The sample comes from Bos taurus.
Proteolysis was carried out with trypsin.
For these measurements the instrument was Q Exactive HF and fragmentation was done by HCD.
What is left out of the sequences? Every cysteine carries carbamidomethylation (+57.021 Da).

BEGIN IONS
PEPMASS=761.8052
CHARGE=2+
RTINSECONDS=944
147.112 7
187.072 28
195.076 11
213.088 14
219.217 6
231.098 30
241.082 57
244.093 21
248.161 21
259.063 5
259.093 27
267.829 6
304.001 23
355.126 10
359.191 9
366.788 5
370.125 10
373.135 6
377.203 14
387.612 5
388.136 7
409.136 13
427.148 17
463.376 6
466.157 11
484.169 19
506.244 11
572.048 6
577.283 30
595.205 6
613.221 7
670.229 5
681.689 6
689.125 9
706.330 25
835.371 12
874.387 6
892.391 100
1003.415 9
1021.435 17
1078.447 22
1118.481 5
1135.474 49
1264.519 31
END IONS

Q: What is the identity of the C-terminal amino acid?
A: Lysine [K].

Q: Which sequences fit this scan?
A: EEEGGEGEEAEETK
Estimated confidence: 99%

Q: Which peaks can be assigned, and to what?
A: y_1 = 147.112 | y_2 = 248.161 | y_3 = 377.203 | y_4 = 506.244 | y_5 = 577.283 | y_6 = 706.330 | y_7 = 835.371 | y_8 = 892.391 | y_9 = 1021.435 | y_10 = 1078.447 | y_11 = 1135.474 | y_12 = 1264.519 | b_2 = 259.093 | b_3 = 388.136 | y_3-H2O = 359.191 | y_8-H2O = 874.387 | y_9-H2O = 1003.415 | b_2-H2O = 241.082 | b_3-H2O = 370.125 | b_4-H2O = 427.148 | b_5-H2O = 484.169 | b_7-H2O = 670.229 | a_2 = 231.098 | int EG = 187.072 | int EGG = 244.093 | int EEGG = 373.135

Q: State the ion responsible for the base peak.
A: The peak at m/z 892.391 is y_8: the last 8 residues (GEEAEETK), charge 1+.

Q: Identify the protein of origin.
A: Neurofilament light polypeptide (NEFL, P02548), residues 520 to 533.